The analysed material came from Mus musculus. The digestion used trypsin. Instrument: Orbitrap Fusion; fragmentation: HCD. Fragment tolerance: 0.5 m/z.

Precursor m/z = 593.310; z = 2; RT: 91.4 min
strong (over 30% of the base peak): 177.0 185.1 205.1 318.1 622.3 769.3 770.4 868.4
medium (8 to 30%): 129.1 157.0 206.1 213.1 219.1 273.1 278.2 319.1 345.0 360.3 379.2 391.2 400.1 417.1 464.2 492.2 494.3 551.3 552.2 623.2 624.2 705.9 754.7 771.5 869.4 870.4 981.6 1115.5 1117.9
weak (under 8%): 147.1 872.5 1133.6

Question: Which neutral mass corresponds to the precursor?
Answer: Taking the proton mass 1.00728 off the m/z and then multiplying by 2 gives 1184.605 Da.

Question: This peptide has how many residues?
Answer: 11 amino acid residues.

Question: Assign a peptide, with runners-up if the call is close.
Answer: GFLVFAGCLMK
Conf.: high, 99%
Also possible: none

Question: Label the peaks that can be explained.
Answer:
147.1 → y1
278.2 → y2
391.2 → y3
494.3 → y4
551.3 → y5
622.3 → y6
769.3 → y7
868.4 → y8
981.6 → y9
205.1 → b2
318.1 → b3
129.1 → y1-H2O
177.0 → a2
552.2 → y5 13C
623.2 → y6 13C
770.4 → y7 13C
869.4 → y8 13C

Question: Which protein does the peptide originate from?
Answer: D-beta-hydroxybutyrate dehydrogenase, mitochondrial (Bdh1, Q80XN0), residues 79 to 89.